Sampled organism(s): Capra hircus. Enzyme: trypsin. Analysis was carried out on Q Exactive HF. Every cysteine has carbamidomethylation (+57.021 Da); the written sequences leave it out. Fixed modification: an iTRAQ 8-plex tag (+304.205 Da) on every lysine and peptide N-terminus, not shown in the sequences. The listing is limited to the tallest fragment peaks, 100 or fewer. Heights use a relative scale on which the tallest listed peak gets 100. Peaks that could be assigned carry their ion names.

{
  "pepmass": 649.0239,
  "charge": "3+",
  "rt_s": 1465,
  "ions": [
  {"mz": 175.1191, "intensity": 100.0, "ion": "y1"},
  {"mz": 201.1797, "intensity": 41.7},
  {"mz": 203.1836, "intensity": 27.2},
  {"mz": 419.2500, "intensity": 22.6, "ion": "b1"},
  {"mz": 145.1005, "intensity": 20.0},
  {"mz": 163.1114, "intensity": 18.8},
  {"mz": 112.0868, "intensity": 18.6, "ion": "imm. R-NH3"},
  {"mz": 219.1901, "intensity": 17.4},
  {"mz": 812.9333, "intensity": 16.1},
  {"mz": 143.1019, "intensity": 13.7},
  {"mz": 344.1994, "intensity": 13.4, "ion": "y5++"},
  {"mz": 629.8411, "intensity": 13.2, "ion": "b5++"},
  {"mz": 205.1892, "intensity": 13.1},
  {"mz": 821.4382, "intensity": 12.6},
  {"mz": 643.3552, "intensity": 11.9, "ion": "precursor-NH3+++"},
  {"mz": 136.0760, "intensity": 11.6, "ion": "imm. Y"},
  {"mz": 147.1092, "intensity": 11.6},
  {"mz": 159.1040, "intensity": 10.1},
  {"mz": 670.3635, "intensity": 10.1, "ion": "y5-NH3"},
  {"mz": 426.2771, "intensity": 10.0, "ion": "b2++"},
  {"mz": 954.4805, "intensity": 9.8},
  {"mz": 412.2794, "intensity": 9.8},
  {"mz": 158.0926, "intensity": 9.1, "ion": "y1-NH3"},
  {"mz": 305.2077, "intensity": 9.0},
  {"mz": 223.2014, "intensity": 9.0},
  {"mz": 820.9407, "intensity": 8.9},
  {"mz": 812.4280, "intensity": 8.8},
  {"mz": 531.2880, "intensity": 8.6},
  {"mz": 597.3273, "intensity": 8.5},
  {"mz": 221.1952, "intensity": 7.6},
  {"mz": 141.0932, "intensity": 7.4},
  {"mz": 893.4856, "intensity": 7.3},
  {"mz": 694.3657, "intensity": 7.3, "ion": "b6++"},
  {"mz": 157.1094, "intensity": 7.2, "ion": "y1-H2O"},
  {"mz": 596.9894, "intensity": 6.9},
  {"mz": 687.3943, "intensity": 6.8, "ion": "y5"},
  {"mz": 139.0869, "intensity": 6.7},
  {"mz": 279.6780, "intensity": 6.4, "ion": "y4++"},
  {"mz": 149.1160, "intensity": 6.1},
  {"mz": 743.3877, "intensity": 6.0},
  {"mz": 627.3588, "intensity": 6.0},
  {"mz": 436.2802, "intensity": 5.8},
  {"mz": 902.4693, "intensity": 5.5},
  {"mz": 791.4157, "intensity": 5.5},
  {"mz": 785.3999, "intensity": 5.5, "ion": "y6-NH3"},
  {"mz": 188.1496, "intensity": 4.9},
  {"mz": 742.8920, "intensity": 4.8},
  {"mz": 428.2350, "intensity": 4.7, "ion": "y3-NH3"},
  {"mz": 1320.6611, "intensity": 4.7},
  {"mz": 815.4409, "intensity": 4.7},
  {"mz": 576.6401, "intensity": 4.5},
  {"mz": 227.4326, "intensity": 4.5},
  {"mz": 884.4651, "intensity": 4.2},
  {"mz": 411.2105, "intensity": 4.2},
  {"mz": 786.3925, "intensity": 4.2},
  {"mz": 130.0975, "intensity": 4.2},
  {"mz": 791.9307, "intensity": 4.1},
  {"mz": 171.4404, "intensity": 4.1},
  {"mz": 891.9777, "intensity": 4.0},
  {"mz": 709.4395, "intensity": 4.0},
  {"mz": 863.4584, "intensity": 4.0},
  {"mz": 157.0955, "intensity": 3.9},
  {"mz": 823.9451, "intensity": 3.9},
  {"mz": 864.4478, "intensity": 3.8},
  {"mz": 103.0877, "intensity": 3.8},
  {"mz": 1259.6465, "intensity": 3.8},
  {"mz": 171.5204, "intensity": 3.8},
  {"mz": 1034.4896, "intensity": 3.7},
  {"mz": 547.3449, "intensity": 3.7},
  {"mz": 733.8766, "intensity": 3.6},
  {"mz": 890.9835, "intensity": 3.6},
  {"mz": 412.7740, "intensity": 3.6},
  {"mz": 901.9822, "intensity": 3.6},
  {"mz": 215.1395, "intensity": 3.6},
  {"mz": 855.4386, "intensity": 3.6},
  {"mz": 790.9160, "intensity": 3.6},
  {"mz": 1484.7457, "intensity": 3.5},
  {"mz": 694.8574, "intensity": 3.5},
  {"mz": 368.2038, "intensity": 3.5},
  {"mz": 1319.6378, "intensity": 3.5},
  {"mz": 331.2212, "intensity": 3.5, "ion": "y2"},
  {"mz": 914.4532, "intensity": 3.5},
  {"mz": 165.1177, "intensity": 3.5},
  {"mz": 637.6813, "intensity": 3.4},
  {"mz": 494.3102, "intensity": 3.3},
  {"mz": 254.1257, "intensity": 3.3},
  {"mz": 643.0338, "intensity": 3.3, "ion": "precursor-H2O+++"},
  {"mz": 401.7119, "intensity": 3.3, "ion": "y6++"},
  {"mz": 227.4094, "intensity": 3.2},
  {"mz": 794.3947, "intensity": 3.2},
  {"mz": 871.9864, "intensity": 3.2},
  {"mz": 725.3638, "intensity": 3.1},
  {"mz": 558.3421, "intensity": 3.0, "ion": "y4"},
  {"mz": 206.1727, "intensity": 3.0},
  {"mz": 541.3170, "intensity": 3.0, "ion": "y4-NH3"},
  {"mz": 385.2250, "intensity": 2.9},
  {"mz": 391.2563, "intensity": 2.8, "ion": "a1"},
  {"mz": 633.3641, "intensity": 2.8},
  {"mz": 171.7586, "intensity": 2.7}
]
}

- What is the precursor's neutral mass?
  Take the m/z, subtract 1.00728, multiply what remains by 3, and you get 1944.050 Da.

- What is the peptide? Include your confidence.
  NKYEDEINRR
P(correct): 99%

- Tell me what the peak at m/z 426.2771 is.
  Peak m/z 426.2771 -> b2++: the first 2 residues (NK), charge 2+.

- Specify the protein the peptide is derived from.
  Keratin, type II cytoskeletal 7 (A0A8C2RYK8), residues 272 to 281; number of other genes with the same peptide: 4.